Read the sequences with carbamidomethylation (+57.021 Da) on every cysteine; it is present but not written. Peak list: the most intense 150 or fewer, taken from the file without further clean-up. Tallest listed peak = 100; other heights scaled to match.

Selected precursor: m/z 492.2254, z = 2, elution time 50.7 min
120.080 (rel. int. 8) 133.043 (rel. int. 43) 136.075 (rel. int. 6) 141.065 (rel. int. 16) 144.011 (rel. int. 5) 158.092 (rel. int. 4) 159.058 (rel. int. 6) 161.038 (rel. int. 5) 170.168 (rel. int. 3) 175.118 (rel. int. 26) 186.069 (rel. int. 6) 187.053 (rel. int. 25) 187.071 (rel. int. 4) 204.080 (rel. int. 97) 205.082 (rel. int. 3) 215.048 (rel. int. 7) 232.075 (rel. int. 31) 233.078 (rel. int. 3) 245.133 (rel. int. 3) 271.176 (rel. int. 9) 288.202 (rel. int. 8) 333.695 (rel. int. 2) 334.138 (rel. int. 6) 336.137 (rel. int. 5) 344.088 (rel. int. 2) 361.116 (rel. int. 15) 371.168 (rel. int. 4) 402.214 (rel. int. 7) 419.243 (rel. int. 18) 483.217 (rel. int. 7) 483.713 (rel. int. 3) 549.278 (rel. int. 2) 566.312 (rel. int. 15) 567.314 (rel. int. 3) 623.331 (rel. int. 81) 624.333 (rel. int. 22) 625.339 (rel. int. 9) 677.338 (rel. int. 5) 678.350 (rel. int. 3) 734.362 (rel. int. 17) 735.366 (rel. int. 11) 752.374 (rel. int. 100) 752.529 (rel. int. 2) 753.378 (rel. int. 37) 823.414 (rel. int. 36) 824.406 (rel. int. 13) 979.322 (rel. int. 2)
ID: CAEGFMLR
Est. probability: 99%
Close rivals: none
Molecular formula: C41H66N12O12S2
Theoretical neutral mass: 982.4365 Da
Explained intensity: 85%
Bonds covered: 7 of 7
From protein: P-selectin (SELP, P16109)
Protein's organism: Homo sapiens
Explained peaks:
F immonium	120.080
a1+	133.043
y1-NH3+	158.092
y1+	175.118
EG internal	187.071
a2+	204.080
a2+ isotope	205.082
b2+	232.075
b2+ isotope	233.078
ML internal	245.133
y2-NH3+	271.176
y2+	288.202
EGF internal	334.138
GFM internal	336.137
b3+	361.116
y3-NH3+	402.214
y3+	419.243
p-H2O++	483.217
p-NH3++	483.713
y4-NH3+	549.278
y4+	566.312
y4+ isotope	567.314
y5+	623.331
y5+ isotope	624.333
y5+ 2nd isotope	625.339
y6-H2O+	734.362
y6-H2O+ isotope	735.366
y6+	752.374
y6+ isotope	753.378
y7+	823.414

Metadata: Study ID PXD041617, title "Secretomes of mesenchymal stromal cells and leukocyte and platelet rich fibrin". Organism: Homo sapiens. Sample details: material: L-PRF conditioned medium; extract: conditioned medium, 3 kDa ultrafiltration. Digestion: trypsin. Fragmentation by HCD; spectra measured on LTQ Orbitrap Elite.